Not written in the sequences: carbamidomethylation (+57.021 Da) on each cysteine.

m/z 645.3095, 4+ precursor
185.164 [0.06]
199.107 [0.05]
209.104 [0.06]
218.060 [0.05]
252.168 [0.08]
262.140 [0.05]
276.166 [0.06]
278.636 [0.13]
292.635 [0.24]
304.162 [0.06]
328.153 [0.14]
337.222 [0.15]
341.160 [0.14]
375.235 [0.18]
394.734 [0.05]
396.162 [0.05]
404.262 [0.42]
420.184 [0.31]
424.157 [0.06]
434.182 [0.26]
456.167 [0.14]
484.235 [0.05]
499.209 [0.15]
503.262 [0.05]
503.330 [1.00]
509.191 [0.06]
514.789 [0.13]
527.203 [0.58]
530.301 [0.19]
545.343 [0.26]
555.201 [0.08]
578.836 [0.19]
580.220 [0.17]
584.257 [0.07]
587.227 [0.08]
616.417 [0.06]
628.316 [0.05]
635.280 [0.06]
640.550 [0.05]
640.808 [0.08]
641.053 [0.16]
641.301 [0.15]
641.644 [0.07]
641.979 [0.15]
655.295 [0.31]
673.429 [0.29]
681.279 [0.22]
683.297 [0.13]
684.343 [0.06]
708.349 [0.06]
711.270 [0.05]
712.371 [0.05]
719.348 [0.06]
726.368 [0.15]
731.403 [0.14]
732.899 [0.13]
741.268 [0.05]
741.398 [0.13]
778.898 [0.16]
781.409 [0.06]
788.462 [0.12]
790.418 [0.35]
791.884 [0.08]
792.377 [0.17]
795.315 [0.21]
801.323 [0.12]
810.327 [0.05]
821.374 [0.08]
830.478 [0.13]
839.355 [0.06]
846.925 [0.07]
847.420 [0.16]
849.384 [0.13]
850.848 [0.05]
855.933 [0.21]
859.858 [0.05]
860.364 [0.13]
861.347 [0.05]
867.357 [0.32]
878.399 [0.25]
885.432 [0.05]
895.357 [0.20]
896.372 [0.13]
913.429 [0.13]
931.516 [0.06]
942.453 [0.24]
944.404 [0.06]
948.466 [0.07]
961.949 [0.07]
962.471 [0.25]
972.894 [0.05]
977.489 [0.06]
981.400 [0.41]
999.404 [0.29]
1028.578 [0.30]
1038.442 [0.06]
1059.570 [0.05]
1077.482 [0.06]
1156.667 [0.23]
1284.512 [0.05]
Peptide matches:
1. CGTHAPGWMDGNHPTVADGIVTRK via the M+1 peak | highly likely
Modifications: only the fixed ones
Calculated mass: 2576.2013 Da
Matched intensity: 51%
Precursor neutral mass: 2577.209 Da (M+1 peak)
Order not shown by the fragments: C1-G2, T3-H4, G11-H13, P14-T15, T22-K24
Fragment matches:
503.330 → y4
527.203 → b5
404.262 → y3
981.400 → b19^2+
790.418 → y15^2+
867.357 → b8
673.429 → y6
434.182 → b8^2+
1156.667 → y11
681.279 → b7
855.933 → y16^2+
578.836 → y11^2+
847.420 → y16-17^2+
641.053 → p-17^4+ iso1
641.301 → p-17^4+ iso2
499.209 → a5
337.222 → y6^2+
341.160 → PGW internal
456.167 → b4
732.899 → y14^2+
860.364 → b16^2+ iso1
788.462 → y7
801.323 → b15-18^2+
640.808 → p-17^4+
587.227 → PGWMD internal
252.168 → y4^2+
846.925 → y16-18^2+
509.191 → b5-18
977.489 → y18^2+
424.157 → DGNH internal
616.417 → y5
209.104 → HA internal
781.409 → y15-18^2+
684.343 → y19^3+
839.355 → a8
859.858 → b16^2+
199.107 → PT internal
640.550 → p-18^4+
711.270 → b13^2+
218.060 → b2
394.734 → y7^2+
972.894 → b19-17^2+
810.327 → b15^2+
850.848 → b16-18^2+

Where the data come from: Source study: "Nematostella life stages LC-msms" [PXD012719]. Biological source: Nematostella vectensis. Proteins were digested with trypsin. Precursors were fragmented using HCD; instrument: Q Exactive.